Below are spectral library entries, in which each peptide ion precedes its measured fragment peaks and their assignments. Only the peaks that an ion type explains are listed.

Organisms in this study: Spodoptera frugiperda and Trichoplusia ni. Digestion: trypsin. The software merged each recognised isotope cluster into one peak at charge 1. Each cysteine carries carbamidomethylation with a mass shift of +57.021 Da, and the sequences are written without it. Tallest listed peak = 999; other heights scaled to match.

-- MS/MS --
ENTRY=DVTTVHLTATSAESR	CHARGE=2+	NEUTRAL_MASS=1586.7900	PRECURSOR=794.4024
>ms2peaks
110.072,262 (Imm-H)
158.093,24 (y1-NH3)
175.119,89 (y1)
185.092,95 (internal TT-H2O)
187.108,190 (a2)
201.124,23 (internal VT)
203.102,24 (internal TT)
209.140,19 (internal VH-CO)
215.103,225 (b2)
223.155,85 (internal HL-CO)
237.135,49 (internal VH)
245.124,27 (y2-NH3)
251.150,153 (internal HL)
262.151,240 (y2)
298.140,94 (b3-H2O)
316.150,77 (b3)
338.181,38 (internal TVH)
350.218,24 (internal VHL)
352.198,21 (internal HLT)
399.188,380 (b4-H2O)
417.198,60 (b4)
439.230,31 (internal TTVH)
462.234,17 (y4)
498.256,147 (b5-H2O)
516.266,22 (b5)
549.264,46 (y5)
625.330,57 (a6)
635.321,18 (b6-H2O)
650.309,94 (y6)
653.326,141 (b6)
721.347,158 (y7)
738.415,18 (a7)
766.410,55 (b7)
804.385,46 (y8-H2O)
822.395,619 (y8)
867.454,20 (b8)
917.468,45 (y9-H2O)
935.479,555 (y9)
1054.528,105 (y10-H2O)
1055.516,44 (y10-NH3)
1072.538,999 (y10)
1171.606,158 (y11)
1272.654,98 (y12)
1373.703,123 (y13)
1472.766,22 (y14)
How sure: almost certain

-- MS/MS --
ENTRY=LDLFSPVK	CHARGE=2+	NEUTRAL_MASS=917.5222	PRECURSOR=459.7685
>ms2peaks
120.081,999 (Imm-F)
129.102,324 (y1-H2O)
130.086,204 (y1-NH3)
147.113,475 (y1)
201.123,580 (a2)
229.117,409 (b2)
246.181,76 (y2)
284.161,115 (internal SPV)
343.234,871 (y3)
430.266,478 (y4)
577.334,281 (y5)
690.420,447 (y6)
787.435,71 (y7-H2O)
805.445,522 (y7)
How sure: almost certain

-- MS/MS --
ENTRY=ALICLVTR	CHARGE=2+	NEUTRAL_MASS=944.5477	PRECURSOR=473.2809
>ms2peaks
112.087,27 (Imm-R-NH3)
133.043,43 (Imm-C(cam))
157.134,715 (a2)
158.092,49 (y1-NH3)
175.119,396 (y1)
183.113,44 (internal VT-H2O)
185.128,385 (b2)
199.181,118 (internal LI-CO)
201.123,95 (internal VT)
213.159,27 (internal LV)
227.175,50 (internal LI)
246.128,100 (internal IC-CO)
259.140,83 (y2-NH3)
274.120,267 (internal IC)
276.167,87 (y2)
324.678,34 (y5^2)
358.210,32 (y3-NH3)
373.190,59 (internal CLV)
375.235,173 (y3)
387.206,73 (internal LIC)
488.319,378 (y4)
631.321,50 (y5-NH3)
648.349,999 (y5)
761.433,613 (y6)
How sure: almost certain